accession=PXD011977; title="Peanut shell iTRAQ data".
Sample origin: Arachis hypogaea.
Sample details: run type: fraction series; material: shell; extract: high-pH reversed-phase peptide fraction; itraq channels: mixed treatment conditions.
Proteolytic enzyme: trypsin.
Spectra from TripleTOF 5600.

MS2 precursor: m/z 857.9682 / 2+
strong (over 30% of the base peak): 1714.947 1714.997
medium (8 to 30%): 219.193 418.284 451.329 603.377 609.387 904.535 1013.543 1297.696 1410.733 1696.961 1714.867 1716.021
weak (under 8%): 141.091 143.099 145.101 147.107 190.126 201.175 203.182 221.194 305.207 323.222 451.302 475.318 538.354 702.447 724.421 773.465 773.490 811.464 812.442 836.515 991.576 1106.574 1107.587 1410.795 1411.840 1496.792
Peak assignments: 451.329 (y1) | 475.318 (b2) | 538.354 (y2) | 603.377 (b3) | 609.387 (y3) | 702.447 (b4) | 724.421 (y4) | 773.490 (b5) | 811.464 (y5) | 904.535 (b6) | 991.576 (b7) | 1013.543 (y7) | 1106.574 (b8) | 1297.696 (y10)
Interpretation: (+304.21)-LGQVAMSN(+0.98)ASK(+304.21)
Conf.: near certain, 99%
Also possible: -
Theoretical neutral mass: 1713.9545 Da
Measured neutral mass: 1713.922 Da
Stretches of unproven order: none